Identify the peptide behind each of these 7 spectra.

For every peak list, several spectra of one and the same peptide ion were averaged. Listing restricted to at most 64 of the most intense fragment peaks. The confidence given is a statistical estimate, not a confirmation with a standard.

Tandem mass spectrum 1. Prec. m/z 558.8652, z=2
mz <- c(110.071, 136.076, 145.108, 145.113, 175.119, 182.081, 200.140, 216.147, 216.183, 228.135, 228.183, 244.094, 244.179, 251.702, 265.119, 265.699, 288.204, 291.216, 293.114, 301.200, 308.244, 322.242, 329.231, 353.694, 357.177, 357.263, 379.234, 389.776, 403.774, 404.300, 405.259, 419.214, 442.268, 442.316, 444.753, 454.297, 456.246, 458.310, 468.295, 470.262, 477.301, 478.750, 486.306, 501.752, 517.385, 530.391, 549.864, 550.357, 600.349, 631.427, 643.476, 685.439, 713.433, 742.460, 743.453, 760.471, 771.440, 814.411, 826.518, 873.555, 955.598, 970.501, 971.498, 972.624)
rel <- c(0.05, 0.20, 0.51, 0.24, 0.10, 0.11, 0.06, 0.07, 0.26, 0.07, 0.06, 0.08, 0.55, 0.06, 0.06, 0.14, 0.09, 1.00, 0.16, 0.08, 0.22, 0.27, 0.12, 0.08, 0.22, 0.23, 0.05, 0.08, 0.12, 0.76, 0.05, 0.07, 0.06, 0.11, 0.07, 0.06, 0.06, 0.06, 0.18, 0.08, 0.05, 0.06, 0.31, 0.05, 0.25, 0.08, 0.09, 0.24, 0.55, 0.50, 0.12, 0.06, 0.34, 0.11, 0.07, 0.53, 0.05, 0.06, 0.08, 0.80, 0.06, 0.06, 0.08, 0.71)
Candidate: [+144.1021]-VIENIIK[+144.1021] - 0.99
What each peak is:
145.108 whole tag
200.140 internal NI-CO
216.183 a1
228.135 internal NI
244.094 internal EN
244.179 b1
291.216 y1
357.177 internal IEN
357.263 b2
404.300 y2
458.310 a3
468.295 b3-H2O
470.262 internal IENI
486.306 b3
517.385 y3
549.864 parent-H2O²⁺
550.357 parent-NH3²⁺
600.349 b4
631.427 y4
685.439 a5
713.433 b5
742.460 y5-H2O
743.453 y5-H2O isotope
760.471 y5
826.518 b6
873.555 y6

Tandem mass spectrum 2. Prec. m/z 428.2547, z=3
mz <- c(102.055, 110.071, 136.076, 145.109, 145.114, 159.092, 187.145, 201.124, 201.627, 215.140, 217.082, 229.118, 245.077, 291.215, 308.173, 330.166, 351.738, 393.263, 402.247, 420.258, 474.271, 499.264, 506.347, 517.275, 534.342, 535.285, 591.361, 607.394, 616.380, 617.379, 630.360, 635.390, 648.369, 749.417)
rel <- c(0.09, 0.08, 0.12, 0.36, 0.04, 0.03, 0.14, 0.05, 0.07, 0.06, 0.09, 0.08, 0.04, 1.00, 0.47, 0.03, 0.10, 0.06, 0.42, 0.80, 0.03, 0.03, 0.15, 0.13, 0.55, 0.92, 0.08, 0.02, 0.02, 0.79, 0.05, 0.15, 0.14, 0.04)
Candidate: [+144.1021]-YLLTLDEK[+144.1021] - 0.99
What each peak is:
102.055 immonium E
136.076 immonium Y
145.109 whole tag
187.145 internal LT-CO
201.124 internal LD-CO
201.627 y2-H2O²⁺
215.140 internal LT
217.082 internal DE-CO
229.118 internal LD
245.077 internal DE
291.215 y1
308.173 b1
330.166 internal TLD
393.263 a2
402.247 y2-H2O
420.258 y2
506.347 a3
517.275 y3-H2O
534.342 b3
535.285 y3
607.394 a4
617.379 b4-H2O
630.360 y4-H2O
635.390 b4
648.369 y4
749.417 y5

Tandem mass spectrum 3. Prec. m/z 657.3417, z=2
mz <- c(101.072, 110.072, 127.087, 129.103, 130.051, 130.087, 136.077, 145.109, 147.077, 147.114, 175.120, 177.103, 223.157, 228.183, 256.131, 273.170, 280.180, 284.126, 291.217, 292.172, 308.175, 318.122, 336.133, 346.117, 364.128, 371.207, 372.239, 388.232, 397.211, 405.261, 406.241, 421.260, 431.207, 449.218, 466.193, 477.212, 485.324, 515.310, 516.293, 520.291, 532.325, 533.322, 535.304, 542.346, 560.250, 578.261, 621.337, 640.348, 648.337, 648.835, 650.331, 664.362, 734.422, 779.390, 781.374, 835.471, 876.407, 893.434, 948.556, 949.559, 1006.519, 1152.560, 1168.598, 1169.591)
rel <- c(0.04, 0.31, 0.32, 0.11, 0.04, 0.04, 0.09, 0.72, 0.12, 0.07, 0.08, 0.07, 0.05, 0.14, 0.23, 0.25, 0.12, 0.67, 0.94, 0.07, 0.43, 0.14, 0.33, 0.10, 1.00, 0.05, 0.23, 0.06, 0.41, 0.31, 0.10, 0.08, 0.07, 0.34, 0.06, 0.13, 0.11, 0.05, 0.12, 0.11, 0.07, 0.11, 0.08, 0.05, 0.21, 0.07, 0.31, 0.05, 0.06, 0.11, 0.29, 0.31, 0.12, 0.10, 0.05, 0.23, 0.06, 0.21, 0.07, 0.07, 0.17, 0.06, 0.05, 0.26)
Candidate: [+144.1021]-YINDMQNK[+144.1021] - 0.99
What each peak is:
101.072 immonium Q
136.077 immonium Y
145.109 whole tag
280.180 a1
291.217 y1
308.175 b1
388.232 y2-NH3
405.261 y2
421.260 b2
515.310 y3-H2O
516.293 y3-NH3
533.322 y3
535.304 b3
648.337 parent-H2O²⁺
648.835 parent-NH3²⁺
650.331 b4
664.362 y4
779.390 y5
781.374 b5
876.407 y6-NH3
893.434 y6
1006.519 y7

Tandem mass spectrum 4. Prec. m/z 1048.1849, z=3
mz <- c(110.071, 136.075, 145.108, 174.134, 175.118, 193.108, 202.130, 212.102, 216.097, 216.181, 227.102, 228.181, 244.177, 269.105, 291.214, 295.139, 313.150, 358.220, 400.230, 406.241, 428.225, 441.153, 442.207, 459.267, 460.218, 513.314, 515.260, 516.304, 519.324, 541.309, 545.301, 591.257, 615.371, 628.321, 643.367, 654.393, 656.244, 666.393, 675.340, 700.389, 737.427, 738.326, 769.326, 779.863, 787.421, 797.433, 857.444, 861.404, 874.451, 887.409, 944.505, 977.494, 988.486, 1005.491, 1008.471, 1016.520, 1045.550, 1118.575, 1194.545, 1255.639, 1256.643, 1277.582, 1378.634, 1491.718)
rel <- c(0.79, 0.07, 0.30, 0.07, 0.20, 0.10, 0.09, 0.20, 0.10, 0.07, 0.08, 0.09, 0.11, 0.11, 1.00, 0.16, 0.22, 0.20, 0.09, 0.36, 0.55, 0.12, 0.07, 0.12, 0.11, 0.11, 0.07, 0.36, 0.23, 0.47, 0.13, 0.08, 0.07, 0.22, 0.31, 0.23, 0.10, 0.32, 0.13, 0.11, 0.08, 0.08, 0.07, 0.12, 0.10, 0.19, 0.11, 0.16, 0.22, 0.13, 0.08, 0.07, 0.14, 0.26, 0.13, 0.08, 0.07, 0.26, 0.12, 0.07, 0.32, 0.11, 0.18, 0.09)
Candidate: [+144.1021]-VGGWVGSSMIHMGDTNIPNTFMFIDK[+144.1021] - 0.99
What each peak is:
110.071 immonium H
145.108 whole tag
212.102 internal PN
216.097 internal TN
216.181 a1
244.177 b1
269.105 internal HM
291.214 y1
295.139 internal PNT-H2O
313.150 internal PNT
358.220 b3
406.241 y2
441.153 internal HMGD
460.218 internal PNTF
519.324 y3
591.257 internal PNTFM
615.371 a5
628.321 b11²⁺
643.367 b5
666.393 y4
700.389 b6
738.326 internal PNTFMF
779.863 b14²⁺
787.421 b7
797.433 y5
874.451 b8
887.409 b16²⁺
944.505 y6
977.494 a9
1005.491 b9
1045.550 y7
1118.575 b10
1255.639 b11
1256.643 y9

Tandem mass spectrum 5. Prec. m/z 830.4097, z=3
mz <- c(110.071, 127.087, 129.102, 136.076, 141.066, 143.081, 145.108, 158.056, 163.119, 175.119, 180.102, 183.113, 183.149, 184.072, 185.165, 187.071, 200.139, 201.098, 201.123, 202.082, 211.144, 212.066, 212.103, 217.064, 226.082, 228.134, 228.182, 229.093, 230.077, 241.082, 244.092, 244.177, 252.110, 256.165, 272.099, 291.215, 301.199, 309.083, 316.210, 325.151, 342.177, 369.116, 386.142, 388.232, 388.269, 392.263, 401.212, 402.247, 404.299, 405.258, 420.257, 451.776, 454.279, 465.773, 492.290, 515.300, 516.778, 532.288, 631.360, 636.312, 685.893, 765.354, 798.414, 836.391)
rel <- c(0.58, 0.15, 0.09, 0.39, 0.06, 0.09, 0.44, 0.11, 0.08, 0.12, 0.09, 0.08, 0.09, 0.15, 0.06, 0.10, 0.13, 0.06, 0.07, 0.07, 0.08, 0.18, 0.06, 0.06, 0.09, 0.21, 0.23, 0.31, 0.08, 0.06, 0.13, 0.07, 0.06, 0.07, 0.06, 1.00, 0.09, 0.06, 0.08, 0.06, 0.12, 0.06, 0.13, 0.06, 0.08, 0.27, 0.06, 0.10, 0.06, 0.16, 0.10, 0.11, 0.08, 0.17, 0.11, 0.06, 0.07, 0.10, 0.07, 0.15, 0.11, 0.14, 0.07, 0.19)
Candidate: [+144.1021]-VNYDEAINNLTTYNNNSNK[+144.1021] - 0.90
What each peak is:
136.076 immonium Y
145.108 whole tag
244.177 b1
291.215 y1
342.177 internal INN
388.232 y2-NH3
405.258 y2
492.290 y3
636.312 b4
765.354 b5
836.391 b6

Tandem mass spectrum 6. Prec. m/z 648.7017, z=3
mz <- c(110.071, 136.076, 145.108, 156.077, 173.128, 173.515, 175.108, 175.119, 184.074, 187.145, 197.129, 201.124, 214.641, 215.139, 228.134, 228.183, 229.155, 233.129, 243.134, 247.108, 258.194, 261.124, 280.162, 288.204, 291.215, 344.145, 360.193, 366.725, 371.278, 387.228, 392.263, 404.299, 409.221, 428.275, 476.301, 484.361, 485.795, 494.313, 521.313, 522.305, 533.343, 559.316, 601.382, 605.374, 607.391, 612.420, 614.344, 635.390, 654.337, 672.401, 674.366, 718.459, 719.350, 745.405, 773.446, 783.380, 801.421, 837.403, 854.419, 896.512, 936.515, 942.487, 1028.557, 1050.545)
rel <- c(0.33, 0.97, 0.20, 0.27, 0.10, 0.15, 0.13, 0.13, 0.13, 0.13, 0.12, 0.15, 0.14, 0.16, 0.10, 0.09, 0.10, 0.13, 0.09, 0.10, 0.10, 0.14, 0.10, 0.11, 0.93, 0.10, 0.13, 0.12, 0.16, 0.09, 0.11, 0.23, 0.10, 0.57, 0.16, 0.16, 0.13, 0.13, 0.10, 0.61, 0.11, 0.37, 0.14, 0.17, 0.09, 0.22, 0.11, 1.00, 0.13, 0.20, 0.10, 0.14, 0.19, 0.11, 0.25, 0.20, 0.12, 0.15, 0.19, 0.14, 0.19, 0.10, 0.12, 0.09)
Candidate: [+144.1021]-YTLLPYLYTLMHK[+144.1021] - 0.99
What each peak is:
110.071 immonium H
136.076 immonium Y
145.108 whole tag
187.145 internal TL-CO
197.129 internal TL-H2O
214.641 y2²⁺
215.139 internal TL
233.129 internal PY-CO
261.124 internal PY
280.162 y3²⁺
291.215 y1
387.228 y5²⁺
409.221 b2
428.275 y2
494.313 a3
522.305 b3
559.316 y3
607.391 a4
635.390 b4
672.401 y4
773.446 y5
936.515 y6

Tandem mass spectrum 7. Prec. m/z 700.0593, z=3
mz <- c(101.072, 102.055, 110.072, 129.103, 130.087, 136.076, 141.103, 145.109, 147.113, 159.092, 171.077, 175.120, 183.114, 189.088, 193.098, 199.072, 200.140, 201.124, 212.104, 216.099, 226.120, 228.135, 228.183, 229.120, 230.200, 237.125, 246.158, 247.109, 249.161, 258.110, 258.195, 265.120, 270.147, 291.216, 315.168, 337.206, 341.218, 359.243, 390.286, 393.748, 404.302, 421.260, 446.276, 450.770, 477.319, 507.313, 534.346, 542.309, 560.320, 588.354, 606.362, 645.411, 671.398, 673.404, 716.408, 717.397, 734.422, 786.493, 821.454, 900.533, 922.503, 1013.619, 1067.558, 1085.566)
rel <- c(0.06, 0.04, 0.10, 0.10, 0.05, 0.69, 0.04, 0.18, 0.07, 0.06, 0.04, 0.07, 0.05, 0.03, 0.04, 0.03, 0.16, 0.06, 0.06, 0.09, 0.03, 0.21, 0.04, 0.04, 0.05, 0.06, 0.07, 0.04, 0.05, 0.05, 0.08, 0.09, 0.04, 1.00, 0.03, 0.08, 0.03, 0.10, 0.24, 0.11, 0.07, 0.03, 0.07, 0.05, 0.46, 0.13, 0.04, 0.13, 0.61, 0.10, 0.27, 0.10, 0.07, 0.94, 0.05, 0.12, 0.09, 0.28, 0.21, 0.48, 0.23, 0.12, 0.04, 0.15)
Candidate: [+144.1021]-TISNLLNIYTSQESVK[+144.1021] - 0.99
What each peak is:
101.072 immonium Q
102.055 immonium E
136.076 immonium Y
145.109 whole tag
171.077 internal TS-H2O
183.114 internal IS-H2O
189.088 internal TS
200.140 internal NL-CO
201.124 internal IS
216.099 internal SQ
228.135 internal NL
237.125 internal YT-CO
246.158 b1
247.109 internal YT-H2O
258.110 internal QE
265.120 internal YT
291.216 y1
315.168 internal ISN
341.218 internal NLL
359.243 b2
390.286 y2
446.276 b3
477.319 y3
542.309 b4-H2O
560.320 b4
588.354 y4-H2O
606.362 y4
645.411 a5
673.404 b5
716.408 y5-H2O
717.397 y5-NH3
734.422 y5
786.493 b6
821.454 y6
900.533 b7
922.503 y7
1013.619 b8
1067.558 y8-H2O
1085.566 y8

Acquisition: This sample is of Plasmodium falciparum origin. The spectra were recorded with HCD fragmentation.